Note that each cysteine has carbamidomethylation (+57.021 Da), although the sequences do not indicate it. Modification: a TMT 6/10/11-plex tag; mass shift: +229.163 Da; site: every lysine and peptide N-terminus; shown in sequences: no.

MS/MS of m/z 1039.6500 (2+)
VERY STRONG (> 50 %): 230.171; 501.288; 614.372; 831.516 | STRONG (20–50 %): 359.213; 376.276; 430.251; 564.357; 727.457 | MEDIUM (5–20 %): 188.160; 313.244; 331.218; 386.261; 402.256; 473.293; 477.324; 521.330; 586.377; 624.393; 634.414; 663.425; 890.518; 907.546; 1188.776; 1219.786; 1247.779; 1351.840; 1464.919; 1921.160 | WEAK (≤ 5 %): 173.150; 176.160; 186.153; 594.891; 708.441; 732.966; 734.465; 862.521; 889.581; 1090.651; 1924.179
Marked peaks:
* 230.171 = tag ion
* 831.516 = y6
* 501.288 = b3
* 614.372 = b4
* 727.457 = b5
* 430.251 = b2
* 359.213 = b1
* 564.357 = y3
* 376.276 = y1
* 1247.779 = b7
* 890.518 = b6
* 1188.776 = y7
* 331.218 = a1
* 477.324 = y2
* 473.293 = a3
* 586.377 = y7-NH3++
* 1351.840 = y8
* 663.425 = y4
* 624.393 = b7++
* 1219.786 = a7
* 1464.919 = y9
* 402.256 = a2
* 521.330 = int YK
* 634.414 = int LYK
* 734.465 = y5
* 594.891 = y7++
* 732.966 = y9++
* 708.441 = b9++
* 862.521 = a6
Peptide matches:
  EAAILYKPAVSTK (prob. 99%)
Molecular formula: C88[13C]12H167N18[15N]3O25 | Theoretical neutral mass: 2077.2756 Da | Explained intensity: 91% | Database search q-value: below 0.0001 | From protein: Titin (Ttn, A2ASS6)

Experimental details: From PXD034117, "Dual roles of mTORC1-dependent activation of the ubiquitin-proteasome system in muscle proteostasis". The sample analysed here came from Mus musculus. Experimental condition: material: skeletal muscle. The digestion used trypsin. Mass spectrometer used: Q Exactive HF.